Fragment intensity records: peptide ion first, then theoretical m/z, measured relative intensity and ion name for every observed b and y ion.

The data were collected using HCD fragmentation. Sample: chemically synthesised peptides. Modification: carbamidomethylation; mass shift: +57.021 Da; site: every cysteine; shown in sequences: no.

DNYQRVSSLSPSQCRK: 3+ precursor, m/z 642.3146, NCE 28
147.113	21	y1
230.077	14	b2
339.154	3	b5(2+)
339.671	3	y5(2+)
388.198	76	y6(2+)
431.714	34	y7(2+)
463.245	7	y3
475.720	7	b8(2+)
531.772	14	y9(2+)
532.262	10	b9(2+)
575.778	14	b10(2+)
591.303	7	y4
624.304	7	b11(2+)
677.300	3	b5
678.335	21	y5
702.872	3	y12(2+)
766.902	10	y13(2+)
775.388	100	y6
848.433	21	y14(2+)
862.420	31	y7
950.433	24	b8
1063.517	24	b9
1150.549	21	b10

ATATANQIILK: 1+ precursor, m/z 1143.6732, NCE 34
147.113	11	y1
173.092	11	b2
244.129	6	b3
260.197	19	y2
345.177	27	b4
373.281	18	y3
416.214	22	b5
486.365	23	y4
530.257	31	b6
614.424	21	y5
658.315	100	b7
728.466	18	y6
771.400	54	b8
799.504	12	y7
884.484	15	b9
900.551	10	y8
971.588	6	y9

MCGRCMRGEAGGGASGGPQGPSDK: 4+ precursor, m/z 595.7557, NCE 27
147.113	7	y1
262.140	6	y2
316.156	2	y6(2+)
349.172	3	y3
364.682	82	y7(2+)
393.193	28	y8(2+)
421.704	19	y9(2+)
441.844	6	b12(3+)
446.225	20	y4
460.851	11	b13(3+)
465.220	19	y10(2+)
484.530	3	b14(3+)
503.246	65	y5
513.541	9	b15(3+)
551.555	6	b17(3+)
586.271	3	y14(2+)
631.305	15	y6
633.752	3	b11(2+)
645.599	9	b20(3+)
662.262	9	b12(2+)
690.773	84	b13(2+)
726.292	99	b14(2+)
728.357	51	y7
769.808	38	b15(2+)
785.379	21	y8
798.318	43	b16(2+)
826.829	100	b17(2+)
842.400	25	y9
858.392	2	y19(2+)
929.432	12	y10
939.385	3	b19(2+)

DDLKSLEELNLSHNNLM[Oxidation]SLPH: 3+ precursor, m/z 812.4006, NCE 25
156.077	17	y1
231.061	2	b2
253.130	100	y2
344.145	5	b3
366.214	2	y3
453.246	2	y4
472.240	4	b4
539.759	5	y9(2+)
559.272	2	b5
583.275	5	y10(2+)
600.281	2	y5
639.817	4	y11(2+)
672.356	2	b6
696.838	3	y12(2+)
713.365	2	y6
747.875	3	b13(2+)
753.380	5	y13(2+)
801.399	3	b7
804.897	4	b14(2+)
817.901	3	y14(2+)
827.408	3	y7
861.918	3	b15(2+)
882.423	6	y15(2+)
918.460	4	b16(2+)
930.441	2	b8
938.965	7	y16(2+)
941.451	4	y8
982.481	26	y17(2+)
991.978	3	b17(2+)
1035.494	9	b18(2+)
1043.526	3	b9
1046.528	6	y18(2+)
1078.510	9	y9
1092.036	22	b19(2+)
1140.562	3	b20(2+)
1157.568	2	b10
1165.542	2	y10